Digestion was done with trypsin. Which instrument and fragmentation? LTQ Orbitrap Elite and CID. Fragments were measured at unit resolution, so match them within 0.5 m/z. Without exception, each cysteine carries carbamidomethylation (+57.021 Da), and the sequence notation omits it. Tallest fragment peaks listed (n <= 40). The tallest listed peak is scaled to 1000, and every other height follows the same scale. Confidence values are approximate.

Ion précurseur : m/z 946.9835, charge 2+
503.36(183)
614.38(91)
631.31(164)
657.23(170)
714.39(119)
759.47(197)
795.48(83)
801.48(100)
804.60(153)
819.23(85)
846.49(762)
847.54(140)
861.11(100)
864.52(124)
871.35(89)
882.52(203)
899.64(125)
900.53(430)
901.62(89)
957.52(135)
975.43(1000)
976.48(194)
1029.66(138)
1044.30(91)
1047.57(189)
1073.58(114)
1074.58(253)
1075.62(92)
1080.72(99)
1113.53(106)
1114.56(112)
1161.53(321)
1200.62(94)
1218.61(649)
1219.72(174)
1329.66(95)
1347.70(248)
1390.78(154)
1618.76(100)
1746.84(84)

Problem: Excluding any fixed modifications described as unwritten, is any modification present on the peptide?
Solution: Modifications to report: none.

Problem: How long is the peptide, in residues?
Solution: Length: 17 residues.

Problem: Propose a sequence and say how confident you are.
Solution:
- ATIFLEGSVESQQDLQK, very high, 99%

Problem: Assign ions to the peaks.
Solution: 975.43 is y8, 846.49 is y7, 1218.61 is y11, 900.53 is b9-18, 1161.53 is y10, 1074.58 is y9, 1347.70 is y12, 759.47 is y6, 976.48 is y8 isotope, 1047.57 is b10, 503.36 is y4, 1219.72 is y11 isotope, 631.31 is y5, 1390.78 is b13, 804.60 is y14^2, 847.54 is y7 isotope, 957.52 is y8-18, 714.39 is b7-18, 801.48 is b8-18, 861.11 is y15^2, 1618.76 is b15, 1329.66 is y12-18, 1200.62 is y11-18, 1075.62 is y9 isotope, 614.38 is y5-17, 901.62 is b9-18 isotope, 1746.84 is b16, 795.48 is y14-18^2

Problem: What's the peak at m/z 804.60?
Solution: Peak at m/z 804.60, assigned y14^2: the last 14 residues (FLEGSVESQQDLQK), charge 2+.

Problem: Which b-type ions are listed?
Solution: b10, b13, b15 and b16.

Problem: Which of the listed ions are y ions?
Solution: y4, y5, y6, y7, y8, y9, y10, y11, y12, y14 and y15.